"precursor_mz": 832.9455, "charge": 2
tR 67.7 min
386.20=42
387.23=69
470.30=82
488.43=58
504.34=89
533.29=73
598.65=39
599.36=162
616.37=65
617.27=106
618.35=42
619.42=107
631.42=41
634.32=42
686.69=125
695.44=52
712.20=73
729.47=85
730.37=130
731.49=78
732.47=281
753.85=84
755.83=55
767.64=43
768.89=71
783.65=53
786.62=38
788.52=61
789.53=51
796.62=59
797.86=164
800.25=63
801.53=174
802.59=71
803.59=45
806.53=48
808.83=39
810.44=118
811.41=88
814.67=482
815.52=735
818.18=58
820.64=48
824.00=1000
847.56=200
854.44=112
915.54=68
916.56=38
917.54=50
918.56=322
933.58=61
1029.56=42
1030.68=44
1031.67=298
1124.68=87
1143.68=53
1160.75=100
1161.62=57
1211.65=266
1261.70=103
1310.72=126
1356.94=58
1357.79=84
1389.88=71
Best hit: QFQTELADIDNVK(+8)K(+8) (0.99)
Chemical formula: C60[13C]12H117N15[15N]4O25
Precursor mass error: +0.7 ppm
Protein: Protein translocase subunit SecA 1 (secA1, A6QF62)
Position in protein: 46-59
Protein's organism: Staphylococcus aureus
Observed mass: 1663.876 Da
Order not fixed by the main ion series: Q1-F2, N11-K14
Peak assignments:
504.34 → y4
619.42 → y5
732.47 → y6
847.56 → y7
918.56 → y8
1031.67 → y9
1160.75 → y10
1261.70 → y11
631.42 → y11++
1389.88 → y12
695.44 → y12++
634.32 → b5
933.58 → b8
1161.62 → b10
386.20 → b3-H2O
387.23 → b3-NH3
616.37 → b5-H2O
617.27 → b5-NH3
729.47 → b6-H2O
730.37 → b6-NH3
915.54 → b8-H2O
1029.56 → b9-NH3
824.00 → precursor-H2O++
618.35 → b5-NH3 isotope
731.49 → b6-NH3 isotope

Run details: The specimen is from Staphylococcus aureus subsp. aureus str. Newman. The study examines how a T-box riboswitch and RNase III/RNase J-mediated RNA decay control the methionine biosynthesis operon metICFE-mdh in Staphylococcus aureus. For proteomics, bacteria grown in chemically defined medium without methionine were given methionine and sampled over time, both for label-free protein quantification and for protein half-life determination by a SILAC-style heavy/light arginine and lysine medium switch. Enzyme used for proteolysis: trypsin. Fragmentation was carried out by CID. Fragment tolerance: 0.5 m/z.